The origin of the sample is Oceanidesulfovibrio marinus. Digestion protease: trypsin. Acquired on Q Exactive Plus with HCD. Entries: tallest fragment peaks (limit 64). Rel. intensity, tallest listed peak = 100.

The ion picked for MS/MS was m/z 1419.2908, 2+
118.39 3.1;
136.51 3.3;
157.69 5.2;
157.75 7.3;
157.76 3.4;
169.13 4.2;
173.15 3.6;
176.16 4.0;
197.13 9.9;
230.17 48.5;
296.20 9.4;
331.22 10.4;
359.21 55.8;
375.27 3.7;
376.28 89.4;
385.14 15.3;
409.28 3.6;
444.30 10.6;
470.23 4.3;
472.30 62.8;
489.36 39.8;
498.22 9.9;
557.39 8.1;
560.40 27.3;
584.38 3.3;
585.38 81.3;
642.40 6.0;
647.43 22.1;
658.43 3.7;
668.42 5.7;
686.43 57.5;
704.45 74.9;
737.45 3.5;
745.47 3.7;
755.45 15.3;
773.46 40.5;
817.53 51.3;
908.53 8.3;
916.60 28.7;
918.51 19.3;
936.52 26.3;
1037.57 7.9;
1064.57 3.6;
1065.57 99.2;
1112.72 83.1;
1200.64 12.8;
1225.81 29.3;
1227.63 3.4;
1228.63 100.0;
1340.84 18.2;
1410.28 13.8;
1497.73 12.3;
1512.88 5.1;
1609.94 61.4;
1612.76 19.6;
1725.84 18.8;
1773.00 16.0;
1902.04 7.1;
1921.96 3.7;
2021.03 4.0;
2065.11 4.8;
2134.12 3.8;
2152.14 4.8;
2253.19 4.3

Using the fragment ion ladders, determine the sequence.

The neutral mass calculated from the precursor m/z 1419.2908 and charge 2+ is 2836.567 Da.

y series, read from the C-terminus, beginning at water plus a proton (19.018):
y1 376.28: +357.26 = K(+229.16)
y2 489.36: +113.08 = L/I
y3 560.40: +71.04 = A
y4 647.43: +87.03 = S
y5 704.45: +57.02 = G
y6 817.53: +113.08 = L/I
y7 916.60: +99.07 = V
y9 1112.72: +196.12 = a gap (could be P + V, in either order)
y10 1225.81: +113.09 = L/I
y11 1340.84: +115.03 = D
y13 1512.88: +172.04 = a gap (could be D + G, in either order)
y14 1609.94: +97.06 = P
y15 1773.00: +163.06 = Y
y16 1902.04: +129.04 = E
y17 2065.11: +163.07 = Y
y18 2152.14: +87.03 = S
y19 2253.19: +101.05 = T
Step from the last y ion to MH+: 584.38 = residues left unassigned

With a proton (1.007) as the starting point, the b ladder from the N-terminus reads:
b1 359.21: +358.20 = E with the terminal +229.16
b2 472.30: +113.09 = L/I
b3 585.38: +113.08 = L/I
b4 686.43: +101.05 = T
b5 773.46: +87.03 = S
b6 936.52: +163.06 = Y
b7 1065.57: +129.05 = E
b8 1228.63: +163.06 = Y
b? 1497.73: +269.10 = residues left unassigned
b? 1612.76: +115.03 = D
b? 1725.84: +113.08 = L/I
b? 1921.96: +196.12 = a gap (could be P + V, in either order)
b? 2021.03: +99.07 = V
b? 2134.12: +113.09 = L/I

Putting the steps together: (+229.16)-ELLTSYEYP[172.04 Da]DL[196.12 Da]VLGSALK(+229.16). This is not a full sequence. Each L may be isoleucine.

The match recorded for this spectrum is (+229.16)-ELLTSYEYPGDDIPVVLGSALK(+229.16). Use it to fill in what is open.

GD accounts for the 172.04 gap (calc. 172.048).
PV accounts for the 196.12 gap (calc. 196.121).
Calculated mass 2836.552 Da; observed 2836.567 Da.

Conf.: firm, 99%
Identified fragments: {"1228.63": "b8", "1065.57": "b7", "376.28": "y1", "1112.72": "y9", "585.38": "b3", "704.45": "y5", "472.30": "b2", "1609.94": "y14", "686.43": "b4", "359.21": "b1", "817.53": "y6", "230.17": "cleaved tag", "773.46": "b5", "489.36": "y2", "1225.81": "y10", "916.60": "y7", "560.40": "y3", "936.52": "b6", "647.43": "y4", "1612.76": "b12", "918.51": "b6-H2O", "1725.84": "b13", "1340.84": "y11", "1773.00": "y15", "385.14": "internal PGDD", "755.45": "b5-H2O", "1410.28": "prec-H2O 2+", "1200.64": "a8", "1497.73": "b11", "444.30": "a2", "331.22": "a1", "498.22": "internal PGDDI", "197.13": "internal PV", "296.20": "internal PVV", "908.53": "a6", "557.39": "a3", "1037.57": "a7", "1902.04": "y16", "668.42": "b4-H2O", "1512.88": "y13", "2065.11": "y17", "2152.14": "y18", "2253.19": "y19", "169.13": "internal PV-CO", "2021.03": "b16", "2134.12": "b17", "658.43": "a4", "745.47": "a5", "1921.96": "b15", "409.28": "internal IPVV"}